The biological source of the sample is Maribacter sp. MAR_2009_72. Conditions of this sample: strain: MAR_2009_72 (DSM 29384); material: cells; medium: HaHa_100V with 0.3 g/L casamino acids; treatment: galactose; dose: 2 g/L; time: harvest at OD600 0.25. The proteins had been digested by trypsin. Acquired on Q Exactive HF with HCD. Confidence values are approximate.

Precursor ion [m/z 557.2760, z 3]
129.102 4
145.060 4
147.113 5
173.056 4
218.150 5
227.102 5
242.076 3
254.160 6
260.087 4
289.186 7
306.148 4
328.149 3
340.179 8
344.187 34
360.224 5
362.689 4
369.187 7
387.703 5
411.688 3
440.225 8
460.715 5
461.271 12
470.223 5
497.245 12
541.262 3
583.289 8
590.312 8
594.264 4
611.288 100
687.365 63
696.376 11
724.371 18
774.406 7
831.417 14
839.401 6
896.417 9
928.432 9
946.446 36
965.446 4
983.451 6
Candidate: RPDAGNIN[Deamidated]GSPETAAAK, 99%
Precursor error: -0.3 ppm
Bonds covered: 15 of 16
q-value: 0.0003
Order not fixed by the main ion series: R1-P2
Labelled peaks: 129.102 (y1-H2O), 145.060 (int GS), 147.113 (y1), 173.056 (int N[Deamidated]G), 218.150 (y2), 227.102 (int PE), 242.076 (int N[Deamidated]GS-H2O), 254.160 (b2), 260.087 (int N[Deamidated]GS), 289.186 (y3), 306.148 (b6²⁺), 328.149 (int PET), 344.187 (y7²⁺), 360.224 (y4), 362.689 (b7²⁺), 369.187 (b3), 387.703 (y8²⁺), 411.688 (b8-NH3²⁺), 440.225 (b4), 461.271 (y5), 470.223 (int PETAA), 497.245 (b5), 541.262 (int PETAAA), 583.289 (a6), 590.312 (y6), 594.264 (b6-NH3), 611.288 (b6), 687.365 (y7), 696.376 (a7), 724.371 (b7), 831.417 (y9), 839.401 (b8), 896.417 (b9), 928.432 (y10-H2O), 946.446 (y10), 965.446 (b10-H2O), 983.451 (b10)